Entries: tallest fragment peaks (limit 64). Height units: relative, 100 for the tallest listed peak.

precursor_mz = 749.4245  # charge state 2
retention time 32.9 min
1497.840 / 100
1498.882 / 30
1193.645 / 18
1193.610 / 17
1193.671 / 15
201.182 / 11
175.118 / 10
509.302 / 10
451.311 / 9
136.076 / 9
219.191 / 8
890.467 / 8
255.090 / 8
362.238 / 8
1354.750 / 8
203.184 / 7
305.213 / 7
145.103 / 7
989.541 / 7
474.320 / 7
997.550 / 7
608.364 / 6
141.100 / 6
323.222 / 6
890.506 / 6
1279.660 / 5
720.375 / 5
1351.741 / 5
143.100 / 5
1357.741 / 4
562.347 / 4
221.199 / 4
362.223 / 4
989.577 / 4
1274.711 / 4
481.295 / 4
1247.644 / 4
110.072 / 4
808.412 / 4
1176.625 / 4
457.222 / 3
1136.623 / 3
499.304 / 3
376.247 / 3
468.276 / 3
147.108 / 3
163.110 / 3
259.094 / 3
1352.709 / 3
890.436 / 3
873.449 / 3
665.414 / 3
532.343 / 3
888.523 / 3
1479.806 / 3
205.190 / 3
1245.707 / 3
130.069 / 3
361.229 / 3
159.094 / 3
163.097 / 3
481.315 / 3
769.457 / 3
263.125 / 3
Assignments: 175.12 is y1+ +R, 720.38 is y7+, 890.47 is y9+ +GL, 989.54 is y10+ +V, 1136.62 is y11+ +F, 362.24 is b1+ +[iTRAQ8plex]-G, 509.30 is b2+ +F, 608.36 is b3+ +V, 873.45 is y9-NH3+, 1193.61 is b10-NH3+, 481.32 is a2+, 1497.84 is parent+, 305.21 is tag ion
Candidate: [iTRAQ8plex]-GFVGLGGFGNIR (90%)
Molecular formula: C62[13C]7H108N19[15N]O17
Calculated mass: 1496.8407 Da
Error: -4.1 ppm
Matched intensity: 40%
Backbone bonds with an ion: 5 of 11
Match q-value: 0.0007
Protein match: CYTH domain-containing protein (Ahy_A01g001287, A0A445EMM1)
Residues: 123-134
Species: Arachis hypogaea
Precursor neutral mass: 1496.834 Da

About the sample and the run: Organism of origin: Arachis hypogaea. Sample details: run type: fraction series; material: shell; extract: high-pH reversed-phase peptide fraction; itraq channels: mixed treatment conditions. The proteins were cleaved with trypsin. The instrument used was TripleTOF 5600.